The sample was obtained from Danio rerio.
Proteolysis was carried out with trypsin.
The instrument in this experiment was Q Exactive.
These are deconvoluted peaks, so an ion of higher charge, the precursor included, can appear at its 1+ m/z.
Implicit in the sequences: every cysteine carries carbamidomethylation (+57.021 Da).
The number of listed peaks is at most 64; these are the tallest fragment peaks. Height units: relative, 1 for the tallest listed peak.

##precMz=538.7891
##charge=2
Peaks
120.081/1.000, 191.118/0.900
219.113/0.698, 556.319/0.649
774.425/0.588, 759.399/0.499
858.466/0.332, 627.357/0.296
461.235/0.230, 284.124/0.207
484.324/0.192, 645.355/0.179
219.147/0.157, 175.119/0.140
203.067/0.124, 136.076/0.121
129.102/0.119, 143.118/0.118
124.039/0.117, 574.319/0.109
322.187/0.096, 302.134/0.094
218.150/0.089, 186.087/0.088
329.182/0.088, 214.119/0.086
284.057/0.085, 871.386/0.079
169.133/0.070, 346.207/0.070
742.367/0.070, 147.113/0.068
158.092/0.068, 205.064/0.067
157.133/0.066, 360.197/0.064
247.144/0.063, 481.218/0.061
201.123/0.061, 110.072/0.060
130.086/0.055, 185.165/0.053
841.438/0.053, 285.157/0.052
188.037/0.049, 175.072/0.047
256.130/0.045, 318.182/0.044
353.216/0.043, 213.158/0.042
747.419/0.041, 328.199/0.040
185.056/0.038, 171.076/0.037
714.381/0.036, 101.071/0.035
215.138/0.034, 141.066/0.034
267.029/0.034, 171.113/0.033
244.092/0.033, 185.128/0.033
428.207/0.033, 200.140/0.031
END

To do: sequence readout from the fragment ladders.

The neutral mass is 1075.564 Da for the 2+ precursor at m/z 538.7891.

y series, read from the C-terminus, starting from water plus a proton (19.018):
y1 147.113: +128.095 = K
y2 218.150: +71.037 = A
y3 346.207: +128.057 = Q
y4 461.235: +115.028 = D
y5 574.319: +113.084 = L/I
y6 645.355: +71.036 = A
y7 759.399: +114.044 = N
y8 858.466: +99.067 = V
From the last y ion to the intact peptide (MH+): 218.10 = perhaps A + F (order unknown)

Beginning at a proton (1.007), read the b ions from the N-terminus:
b2 219.113: +218.106 = perhaps A + F (order unknown)
b3 318.182: +99.069 = V

That gives [218.106 Da]VNALDQAK; these steps do not settle the rest. I and L are not distinguished.

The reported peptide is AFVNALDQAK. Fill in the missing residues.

218.106: AF, 218.106 by calculation
Its calculated mass is 1075.566 Da, and the precursor gives 1075.564.

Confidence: confident
Explained peaks:
120.081 → imm F
191.118 → a(2)
219.113 → b(2)
759.399 → y(7)
858.466 → y(8)
461.235 → y(4)
645.355 → y(6)
219.147 → int(FV-CO)
129.102 → y(1)-H2O
574.319 → y(5)
218.150 → y(2)
186.087 → int(NA)
329.182 → y(3)-NH3
214.119 → int(VN)
346.207 → y(3)
742.367 → y(7)-NH3
147.113 → y(1)
158.092 → int(NA-CO)
157.133 → int(AL-CO)
247.144 → int(FV)
201.123 → y(2)-NH3
130.086 → y(1)-NH3
841.438 → y(8)-NH3
285.157 → int(VNA)
318.182 → b(3)
328.199 → y(3)-H2O
101.071 → imm Q
244.092 → int(DQ)
185.128 → int(AL)
200.140 → y(2)-H2O